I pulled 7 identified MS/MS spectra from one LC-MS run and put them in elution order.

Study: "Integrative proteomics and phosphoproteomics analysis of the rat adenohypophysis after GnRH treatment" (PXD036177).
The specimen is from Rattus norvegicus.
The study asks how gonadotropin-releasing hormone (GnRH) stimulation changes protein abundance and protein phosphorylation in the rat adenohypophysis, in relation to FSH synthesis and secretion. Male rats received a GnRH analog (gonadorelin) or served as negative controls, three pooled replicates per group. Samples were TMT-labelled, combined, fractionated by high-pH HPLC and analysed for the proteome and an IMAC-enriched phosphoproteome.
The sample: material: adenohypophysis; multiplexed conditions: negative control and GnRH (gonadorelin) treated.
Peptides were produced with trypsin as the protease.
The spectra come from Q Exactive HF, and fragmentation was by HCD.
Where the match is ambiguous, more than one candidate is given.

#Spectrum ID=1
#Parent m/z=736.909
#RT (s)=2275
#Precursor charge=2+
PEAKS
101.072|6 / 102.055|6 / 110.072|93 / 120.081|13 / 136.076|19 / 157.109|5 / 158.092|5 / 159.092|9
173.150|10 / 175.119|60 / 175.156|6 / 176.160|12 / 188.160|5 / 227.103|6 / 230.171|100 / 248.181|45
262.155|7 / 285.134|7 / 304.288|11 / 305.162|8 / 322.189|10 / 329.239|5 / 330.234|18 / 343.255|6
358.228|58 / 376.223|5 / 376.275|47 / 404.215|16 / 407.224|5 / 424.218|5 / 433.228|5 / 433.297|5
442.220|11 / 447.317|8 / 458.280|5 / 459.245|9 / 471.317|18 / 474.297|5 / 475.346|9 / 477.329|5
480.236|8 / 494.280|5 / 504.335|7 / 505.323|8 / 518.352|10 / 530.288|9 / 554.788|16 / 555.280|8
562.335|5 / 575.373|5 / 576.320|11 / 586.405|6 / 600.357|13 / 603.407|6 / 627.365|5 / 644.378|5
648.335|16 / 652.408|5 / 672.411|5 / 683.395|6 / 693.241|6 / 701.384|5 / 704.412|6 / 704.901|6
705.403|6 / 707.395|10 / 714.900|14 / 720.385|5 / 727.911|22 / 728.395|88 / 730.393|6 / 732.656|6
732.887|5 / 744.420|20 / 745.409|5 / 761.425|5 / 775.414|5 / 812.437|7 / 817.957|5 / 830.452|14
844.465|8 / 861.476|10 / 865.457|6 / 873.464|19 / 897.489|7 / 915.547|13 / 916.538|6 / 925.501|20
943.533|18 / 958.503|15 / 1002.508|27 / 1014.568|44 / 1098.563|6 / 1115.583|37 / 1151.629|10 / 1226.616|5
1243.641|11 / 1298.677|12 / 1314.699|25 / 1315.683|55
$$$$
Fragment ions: Imm-Q = 101.072, Imm-E = 102.055, Imm-H = 110.072, Imm-F = 120.081, y1-H2O = 157.109, y1-NH3 = 158.092, y1 = 175.119, intact tag = 230.171, internal-HF = 285.134, y2-NH3 = 305.162, y2 = 322.189, a1 = 330.234, b1 = 358.228, y3-NH3 = 442.220, y3 = 459.245, b2 = 471.317, y4 = 530.288, b8^2+ = 576.320, b3 = 600.357, precursor-H2O^2+ = 727.911, precursor-NH3^2+ = 728.395, y6 = 744.420, b5-H2O = 812.437, b5 = 830.452, y7 = 873.464, b6-H2O = 925.501, b6 = 943.533, y8 = 1002.508, b7 = 1014.568, y9-NH3 = 1098.563, y9 = 1115.583, b8 = 1151.629, b9 = 1298.677
Hits:
* [TMT6plex]-QIEETLAHFR	99%

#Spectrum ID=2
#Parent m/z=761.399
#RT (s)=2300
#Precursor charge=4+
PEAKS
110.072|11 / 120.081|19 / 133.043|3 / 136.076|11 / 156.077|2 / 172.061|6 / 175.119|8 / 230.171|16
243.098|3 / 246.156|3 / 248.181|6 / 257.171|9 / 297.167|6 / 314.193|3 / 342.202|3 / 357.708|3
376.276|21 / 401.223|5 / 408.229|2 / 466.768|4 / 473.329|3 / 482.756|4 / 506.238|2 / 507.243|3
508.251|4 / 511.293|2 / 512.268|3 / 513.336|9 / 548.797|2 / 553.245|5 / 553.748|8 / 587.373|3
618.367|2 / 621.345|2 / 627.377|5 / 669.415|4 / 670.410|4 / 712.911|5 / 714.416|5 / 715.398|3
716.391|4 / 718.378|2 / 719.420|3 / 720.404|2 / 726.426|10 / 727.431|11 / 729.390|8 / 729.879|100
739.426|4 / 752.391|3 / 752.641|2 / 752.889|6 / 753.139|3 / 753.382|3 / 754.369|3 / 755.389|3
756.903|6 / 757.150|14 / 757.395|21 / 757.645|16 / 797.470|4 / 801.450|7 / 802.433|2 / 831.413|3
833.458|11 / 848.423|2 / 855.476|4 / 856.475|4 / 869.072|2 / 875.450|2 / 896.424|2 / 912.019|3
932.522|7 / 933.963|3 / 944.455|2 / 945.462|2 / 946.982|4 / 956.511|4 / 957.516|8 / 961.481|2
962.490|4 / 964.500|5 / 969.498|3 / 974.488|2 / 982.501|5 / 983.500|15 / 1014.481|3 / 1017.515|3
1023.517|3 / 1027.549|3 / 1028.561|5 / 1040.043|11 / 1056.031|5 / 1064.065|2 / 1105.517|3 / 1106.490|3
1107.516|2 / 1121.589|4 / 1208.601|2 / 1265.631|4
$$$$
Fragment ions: Imm-H = 110.072, Imm-F = 120.081, Imm-C(cam) = 133.043, Imm-Y = 136.076, intact tag = 230.171, y2^2+ = 257.171, y3^2+ = 314.193, y4^2+ = 357.708, y1 = 376.276, y5^2+ = 401.223, y6^2+ = 482.756, y2 = 513.336, b4 = 618.367, y3 = 627.377, y4 = 714.416, b5 = 719.420, precursor-H2O^4+ = 756.903, precursor-NH3^4+ = 757.150, precursor-NH3^4+ isotope = 757.395, precursor-NH3^4+ 2nd isotope = 757.645, y5 = 801.450, b6 = 833.458, b7 = 932.522, b15^2+ = 933.963, y14^2+ = 946.982, y6 = 964.500, b16-H2O^2+ = 974.488, y15^2+ = 982.501, b16^2+ = 983.500, b17^2+ = 1040.043, y16^2+ = 1056.031, b18^2+ = 1121.589, b20^2+ = 1208.601, b21^2+ = 1265.631
Hits:
* [TMT6plex]-SLSTTNVFAC[Carbamidomethyl]SDRPTVIYSSNHK[TMT6plex]	99%

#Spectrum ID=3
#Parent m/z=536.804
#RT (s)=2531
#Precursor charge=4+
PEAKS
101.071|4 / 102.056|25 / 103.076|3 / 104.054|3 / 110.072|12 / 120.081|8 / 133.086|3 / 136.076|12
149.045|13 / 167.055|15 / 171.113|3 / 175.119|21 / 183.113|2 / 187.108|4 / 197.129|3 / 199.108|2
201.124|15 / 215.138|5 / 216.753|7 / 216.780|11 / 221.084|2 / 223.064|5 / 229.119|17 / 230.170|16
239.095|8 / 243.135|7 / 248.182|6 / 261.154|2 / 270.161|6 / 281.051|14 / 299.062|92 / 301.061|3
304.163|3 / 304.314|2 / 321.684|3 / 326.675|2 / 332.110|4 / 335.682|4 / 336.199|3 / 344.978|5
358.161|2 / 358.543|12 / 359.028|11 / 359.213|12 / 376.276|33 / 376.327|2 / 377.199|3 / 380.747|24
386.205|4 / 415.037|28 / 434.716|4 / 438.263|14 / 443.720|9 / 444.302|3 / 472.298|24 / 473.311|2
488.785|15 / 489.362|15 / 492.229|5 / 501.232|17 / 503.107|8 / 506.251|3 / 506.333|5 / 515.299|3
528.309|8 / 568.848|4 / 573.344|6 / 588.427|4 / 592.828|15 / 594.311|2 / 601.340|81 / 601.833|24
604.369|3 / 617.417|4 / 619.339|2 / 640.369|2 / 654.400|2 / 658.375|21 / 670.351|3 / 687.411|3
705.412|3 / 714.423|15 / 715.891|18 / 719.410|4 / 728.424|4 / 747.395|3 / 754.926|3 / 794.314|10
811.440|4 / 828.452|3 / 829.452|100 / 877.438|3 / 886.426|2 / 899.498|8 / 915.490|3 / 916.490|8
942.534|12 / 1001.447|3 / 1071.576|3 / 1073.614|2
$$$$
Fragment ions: Imm-E = 102.056, internal-PT-CO = 171.113, y1 = 175.119, internal-PT = 199.108, internal-ID-CO = 201.124, internal-IE-CO = 215.138, internal-ID = 229.119, intact tag = 230.170, internal-IE = 243.135, y2 = 304.163, internal-EID = 358.161, y7^3+ = 358.543, b1 = 359.213, y4^2+ = 380.747, y3-NH3 = 386.205, y5^2+ = 438.263, a2 = 444.302, b2 = 472.298, y6^2+ = 488.785, y7-H2O^2+ = 528.309, a3 = 573.344, y8-H2O^2+ = 592.828, b3 = 601.340, y8^2+ = 601.833, y9^2+ = 658.375, b4 = 714.423, y10^2+ = 715.891, b5-H2O = 811.440, b5 = 829.452, b6 = 942.534, b7 = 1071.576, y7 = 1073.614
Hits:
* [TMT6plex]-EIEIDIEPTDK[TMT6plex]VER	99%

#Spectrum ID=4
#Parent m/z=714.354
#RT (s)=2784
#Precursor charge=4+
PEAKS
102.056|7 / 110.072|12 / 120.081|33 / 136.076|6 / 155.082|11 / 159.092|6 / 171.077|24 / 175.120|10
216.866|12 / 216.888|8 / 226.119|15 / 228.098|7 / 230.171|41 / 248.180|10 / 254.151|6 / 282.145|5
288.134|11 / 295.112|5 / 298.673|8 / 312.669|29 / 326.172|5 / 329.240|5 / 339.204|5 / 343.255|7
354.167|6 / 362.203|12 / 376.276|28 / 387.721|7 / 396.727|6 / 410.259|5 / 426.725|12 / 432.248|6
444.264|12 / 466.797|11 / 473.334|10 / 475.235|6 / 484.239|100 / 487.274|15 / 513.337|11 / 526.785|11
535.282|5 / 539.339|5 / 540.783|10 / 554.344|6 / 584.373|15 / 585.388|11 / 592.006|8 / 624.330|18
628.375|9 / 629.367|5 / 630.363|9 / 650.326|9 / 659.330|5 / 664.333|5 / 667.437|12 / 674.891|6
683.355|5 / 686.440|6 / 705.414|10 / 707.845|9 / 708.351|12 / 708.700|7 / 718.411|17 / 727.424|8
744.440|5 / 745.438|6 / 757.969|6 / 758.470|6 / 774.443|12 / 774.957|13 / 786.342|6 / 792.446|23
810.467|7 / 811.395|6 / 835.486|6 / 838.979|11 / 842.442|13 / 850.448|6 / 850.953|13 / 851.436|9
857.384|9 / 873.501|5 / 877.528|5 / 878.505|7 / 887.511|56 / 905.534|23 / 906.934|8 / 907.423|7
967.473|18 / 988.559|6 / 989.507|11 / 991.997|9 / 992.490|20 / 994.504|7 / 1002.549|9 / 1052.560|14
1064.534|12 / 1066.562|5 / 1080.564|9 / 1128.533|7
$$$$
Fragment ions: Imm-E = 102.056, Imm-H = 110.072, Imm-F = 120.081, y1 = 175.120, internal-APG = 226.119, intact tag = 230.171, internal-PGV = 254.151, b2 = 444.264, y9-H2O^2+ = 475.235, y9^2+ = 484.239, y5 = 535.282, b10-H2O^2+ = 650.326, b10^2+ = 659.330, y6 = 664.333, y7 = 811.395, b5 = 842.442, y9 = 967.473, b6 = 989.507, y10 = 1064.534
Hits:
* [TMT6plex]-DVNHFFPGSSVTDSAPGVFESVSSR	90%

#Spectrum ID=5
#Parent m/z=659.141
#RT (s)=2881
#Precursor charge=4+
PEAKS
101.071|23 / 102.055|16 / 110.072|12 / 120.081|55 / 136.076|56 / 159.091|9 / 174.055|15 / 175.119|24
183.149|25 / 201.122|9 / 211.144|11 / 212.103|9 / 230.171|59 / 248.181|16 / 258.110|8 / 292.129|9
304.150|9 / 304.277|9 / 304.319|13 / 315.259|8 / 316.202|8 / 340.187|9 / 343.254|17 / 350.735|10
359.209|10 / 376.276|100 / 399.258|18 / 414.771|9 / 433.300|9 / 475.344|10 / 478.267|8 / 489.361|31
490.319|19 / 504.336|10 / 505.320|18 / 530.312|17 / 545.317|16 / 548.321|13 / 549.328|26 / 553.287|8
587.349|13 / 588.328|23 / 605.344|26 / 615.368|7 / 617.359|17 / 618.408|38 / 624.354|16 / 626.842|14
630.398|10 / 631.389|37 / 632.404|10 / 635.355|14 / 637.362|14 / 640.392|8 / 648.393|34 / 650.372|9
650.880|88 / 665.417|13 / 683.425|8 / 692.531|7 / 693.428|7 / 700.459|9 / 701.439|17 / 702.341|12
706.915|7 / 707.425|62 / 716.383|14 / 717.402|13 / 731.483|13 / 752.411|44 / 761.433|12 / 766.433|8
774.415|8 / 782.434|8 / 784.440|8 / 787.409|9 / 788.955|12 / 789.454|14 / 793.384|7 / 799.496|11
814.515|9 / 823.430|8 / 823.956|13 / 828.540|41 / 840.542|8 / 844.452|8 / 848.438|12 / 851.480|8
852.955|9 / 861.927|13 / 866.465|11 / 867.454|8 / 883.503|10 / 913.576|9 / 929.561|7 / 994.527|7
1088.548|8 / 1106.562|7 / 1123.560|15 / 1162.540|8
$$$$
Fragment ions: Imm-Q = 101.071, Imm-E = 102.055, Imm-Y = 136.076, intact tag = 230.171, internal-PLE = 340.187, y1 = 376.276, y5^2+ = 414.771, y2 = 489.361, b5^2+ = 530.312, y3 = 618.408, b7^2+ = 650.880, b8^2+ = 707.425, y4 = 731.483, b9^2+ = 788.955, b9^2+ isotope = 789.454, y5 = 828.540
Hits:
* [TMT6plex]-K[TMT6plex]LDEDLQLYQTPLELK[TMT6plex]	98%

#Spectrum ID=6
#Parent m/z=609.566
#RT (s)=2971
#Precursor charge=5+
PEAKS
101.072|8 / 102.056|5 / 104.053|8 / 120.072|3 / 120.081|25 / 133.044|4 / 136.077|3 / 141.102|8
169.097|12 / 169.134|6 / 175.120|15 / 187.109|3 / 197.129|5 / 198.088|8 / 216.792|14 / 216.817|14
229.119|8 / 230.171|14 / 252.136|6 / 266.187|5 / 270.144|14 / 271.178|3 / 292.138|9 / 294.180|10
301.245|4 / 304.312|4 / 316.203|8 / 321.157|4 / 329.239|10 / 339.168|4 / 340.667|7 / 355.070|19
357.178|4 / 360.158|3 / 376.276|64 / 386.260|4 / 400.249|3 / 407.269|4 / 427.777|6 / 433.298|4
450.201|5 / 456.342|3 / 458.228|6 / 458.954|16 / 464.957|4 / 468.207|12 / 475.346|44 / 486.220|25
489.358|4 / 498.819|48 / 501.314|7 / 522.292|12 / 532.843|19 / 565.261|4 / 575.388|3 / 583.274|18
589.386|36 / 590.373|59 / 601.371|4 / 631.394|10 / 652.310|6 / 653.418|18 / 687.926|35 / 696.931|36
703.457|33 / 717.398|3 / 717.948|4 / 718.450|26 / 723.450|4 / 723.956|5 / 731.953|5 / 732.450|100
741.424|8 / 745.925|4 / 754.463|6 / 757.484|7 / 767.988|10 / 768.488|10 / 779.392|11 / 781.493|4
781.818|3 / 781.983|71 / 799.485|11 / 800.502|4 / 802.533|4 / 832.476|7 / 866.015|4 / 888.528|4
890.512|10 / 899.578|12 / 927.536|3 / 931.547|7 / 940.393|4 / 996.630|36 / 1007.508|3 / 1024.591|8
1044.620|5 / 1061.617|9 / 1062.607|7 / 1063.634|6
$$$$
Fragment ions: Imm-Q = 101.072, Imm-E = 102.056, internal-PA-CO = 141.102, internal-PA = 169.097, internal-VP-CO = 169.134, internal-VP = 197.129, internal-LD = 229.119, intact tag = 230.171, internal-PAT-H2O = 252.136, internal-PAT = 270.144, internal-PPV = 294.180, internal-PATS = 357.178, y1 = 376.276, b2 = 386.260, internal-PPVL = 407.269, b7^2+ = 427.777, y2 = 475.346, internal-PATSE = 486.220, y7^2+ = 498.819, internal-PPVLD = 522.292, b9^2+ = 532.843, internal-PATSEP = 583.274, b10^2+ = 589.386, y3 = 590.373, b11^2+ = 653.418, b12-H2O^2+ = 687.926, b12^2+ = 696.931, y4 = 703.457, b13-H2O^2+ = 723.450, b13-H2O^2+ isotope = 723.956, b13^2+ = 732.450, y12^2+ = 741.424, b14^2+ = 781.983, y5 = 802.533, y6 = 899.578, y7 = 996.630, b19^2+ = 1024.591
Hits:
* [TMT6plex]-GVAGALRPLLQSAVPATSEPPVLDVK[TMT6plex]	98%
Likely co-fragmented peptide: [TMT6plex]-VFLENVIR [z=2] - y1 = 175.120, y4 = 501.314, b5 = 832.476, y7 = 890.512, b6 = 931.547

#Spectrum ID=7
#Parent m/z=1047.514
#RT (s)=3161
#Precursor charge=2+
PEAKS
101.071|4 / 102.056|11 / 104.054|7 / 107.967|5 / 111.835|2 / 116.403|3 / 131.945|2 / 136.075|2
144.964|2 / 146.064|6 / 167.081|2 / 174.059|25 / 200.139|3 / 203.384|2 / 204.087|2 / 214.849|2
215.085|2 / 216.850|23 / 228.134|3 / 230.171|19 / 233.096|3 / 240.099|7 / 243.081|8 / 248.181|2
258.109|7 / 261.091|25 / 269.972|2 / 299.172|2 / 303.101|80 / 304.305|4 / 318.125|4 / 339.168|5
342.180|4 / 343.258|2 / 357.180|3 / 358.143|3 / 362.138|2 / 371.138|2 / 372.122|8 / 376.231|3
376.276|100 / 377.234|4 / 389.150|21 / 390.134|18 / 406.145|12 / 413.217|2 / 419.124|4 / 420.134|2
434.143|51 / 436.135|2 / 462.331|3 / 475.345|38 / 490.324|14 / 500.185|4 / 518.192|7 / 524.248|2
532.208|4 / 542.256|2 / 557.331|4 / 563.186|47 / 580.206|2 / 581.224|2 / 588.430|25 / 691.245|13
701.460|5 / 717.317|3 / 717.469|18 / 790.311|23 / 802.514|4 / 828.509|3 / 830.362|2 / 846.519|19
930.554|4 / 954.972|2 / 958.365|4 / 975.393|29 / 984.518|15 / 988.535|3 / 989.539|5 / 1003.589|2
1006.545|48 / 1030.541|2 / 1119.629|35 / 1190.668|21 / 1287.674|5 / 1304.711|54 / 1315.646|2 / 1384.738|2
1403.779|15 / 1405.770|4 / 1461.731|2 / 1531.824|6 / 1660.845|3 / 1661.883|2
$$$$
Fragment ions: Imm-Q = 101.071, Imm-E = 102.056, Imm-M = 104.054, a1 = 146.064, b1 = 174.059, internal-QV-CO = 200.139, internal-QV = 228.134, intact tag = 230.171, internal-EM-CO = 233.096, internal-EQ-H2O = 240.099, internal-EM-H2O = 243.081, internal-EQ = 258.109, internal-EM = 261.091, internal-NAL = 299.172, b2 = 303.101, internal-EQV-H2O = 339.168, internal-QVN = 342.180, internal-EQV = 357.180, internal-MEQ-H2O = 371.138, internal-EME-H2O = 372.122, y1 = 376.276, internal-MEQ = 389.150, internal-EME = 390.134, a3 = 406.145, internal-QVNA = 413.217, internal-C[Carbamidomethyl]EE = 419.124, b3 = 434.143, y2 = 475.345, internal-EMEQ = 518.192, internal-LC[Carbamidomethyl]EE = 532.208, b4 = 563.186, y3 = 588.430, b5 = 691.245, y4 = 717.469, b6 = 790.311, y5-H2O = 828.509, y5 = 846.519, b8-NH3 = 958.365, b8 = 975.393, y6-H2O = 988.535, y6 = 1006.545, y7 = 1119.629, y8 = 1190.668, y9-NH3 = 1287.674, y9 = 1304.711, y10 = 1403.779
Hits:
* [Acetyl]-MEMEQVNALC[Carbamidomethyl]EELVK[TMT6plex]	99%